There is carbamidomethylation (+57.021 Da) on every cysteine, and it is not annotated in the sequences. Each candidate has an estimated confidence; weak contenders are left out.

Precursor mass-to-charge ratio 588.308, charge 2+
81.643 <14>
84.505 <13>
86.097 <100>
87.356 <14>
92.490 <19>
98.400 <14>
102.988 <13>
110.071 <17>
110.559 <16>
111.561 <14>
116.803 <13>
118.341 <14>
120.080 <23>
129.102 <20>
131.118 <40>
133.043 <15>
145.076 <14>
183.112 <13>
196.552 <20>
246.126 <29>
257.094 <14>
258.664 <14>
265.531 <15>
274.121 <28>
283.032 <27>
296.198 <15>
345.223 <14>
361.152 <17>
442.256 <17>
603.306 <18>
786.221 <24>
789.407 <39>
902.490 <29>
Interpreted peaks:
- 345.223: y(3)
- 603.306: y(5)
- 789.407: y(7)
- 902.490: y(8)
- 274.121: b(2)
- 246.126: a(2)
- 361.152: int CLS
- 86.097: immonium L/I
- 133.043: immonium C(cam)
Best match: ICLSVEEAVR
Est. probability: 90%
Alternative assignments: none in contention
Modified residues: only the fixed ones
Formula: C49H86N14O17S
Matched intensity: 41%
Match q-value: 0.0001
Protein: Ketimine reductase mu-crystallin (CRYM, A0A671WTW6)
Position in protein: 185-194
Species: Sparus aurata
Precursor neutral mass: 1174.601 Da
Order not shown by the fragments: I1-C2, S4-V5, A8-R10

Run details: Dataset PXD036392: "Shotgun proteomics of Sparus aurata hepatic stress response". The biological source of the sample is Sparus aurata. Liver proteins extracted in urea/thiourea/CHAPS, cleaned up, SP3 digestion with Trypsin/LysC; 500 ng peptides on nanoLC (50 cm C18 EASY-Spray) coupled to Q Exactive, positive-mode DDA top-10 HCD, label-free. The sample: material: liver; trial: net handling; time: 45 days. The proteins had been digested by trypsin. Instrument used: Q Exactive.